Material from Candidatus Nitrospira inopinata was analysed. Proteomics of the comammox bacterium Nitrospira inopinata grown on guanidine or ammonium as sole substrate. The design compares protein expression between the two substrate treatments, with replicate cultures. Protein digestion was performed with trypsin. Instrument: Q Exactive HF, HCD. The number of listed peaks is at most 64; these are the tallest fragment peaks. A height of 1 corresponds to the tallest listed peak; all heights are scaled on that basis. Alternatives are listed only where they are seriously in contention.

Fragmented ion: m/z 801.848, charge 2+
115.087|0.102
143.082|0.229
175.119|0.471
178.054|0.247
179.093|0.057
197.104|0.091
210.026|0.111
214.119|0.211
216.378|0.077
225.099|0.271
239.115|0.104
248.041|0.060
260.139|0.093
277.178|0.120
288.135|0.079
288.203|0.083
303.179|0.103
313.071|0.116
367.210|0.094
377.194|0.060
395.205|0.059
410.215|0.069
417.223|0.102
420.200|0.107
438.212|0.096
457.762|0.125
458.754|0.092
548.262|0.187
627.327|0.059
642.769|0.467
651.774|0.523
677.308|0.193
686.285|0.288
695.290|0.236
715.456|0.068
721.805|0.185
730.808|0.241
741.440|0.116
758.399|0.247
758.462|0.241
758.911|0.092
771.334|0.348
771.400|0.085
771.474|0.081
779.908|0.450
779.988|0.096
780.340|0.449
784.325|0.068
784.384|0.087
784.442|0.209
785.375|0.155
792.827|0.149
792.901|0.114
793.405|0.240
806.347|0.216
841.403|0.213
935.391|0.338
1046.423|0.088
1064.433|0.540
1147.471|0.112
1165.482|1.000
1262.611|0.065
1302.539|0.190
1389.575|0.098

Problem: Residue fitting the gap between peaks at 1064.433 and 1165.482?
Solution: That is a gap of 101.049, so it matches threonine (T) (residue mass 101.048).

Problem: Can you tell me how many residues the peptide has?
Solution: 13 residues.

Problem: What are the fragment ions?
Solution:
y9	1165.482
y8	1064.433
y10^2	651.774
y1	175.119
y10-H2O^2	642.769
y7	935.391
y11-H2O^2	686.285
int SH	225.099
y12^2	730.808
y11^2	695.290
b1	143.082
y6	806.347
b2	214.119
y5	677.308
y10	1302.539
y4	548.262
y12-H2O^2	721.805
y9-H2O	1147.471
b4-H2O	420.200
int HT	239.115
y2	303.179
y3	417.223
a1	115.087
y11	1389.575
b4	438.212
int SH-CO	197.104
y8-H2O	1046.423
a4	410.215

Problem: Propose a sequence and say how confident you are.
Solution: [Carbamyl]-VASHTEEEEMNQR - 90%

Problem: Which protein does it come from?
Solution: Uncharacterized protein (NITINOP_3025, A0A0S4KXE3), residues 5 to 17.

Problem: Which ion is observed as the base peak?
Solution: m/z: 1165.482 | Ion: y9 | Description: the last 9 residues (TEEEEMNQR), charge 1+

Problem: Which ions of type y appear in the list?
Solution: y1, y2, y3, y4, y5, y6, y7, y8, y9, y10, y11 and y12.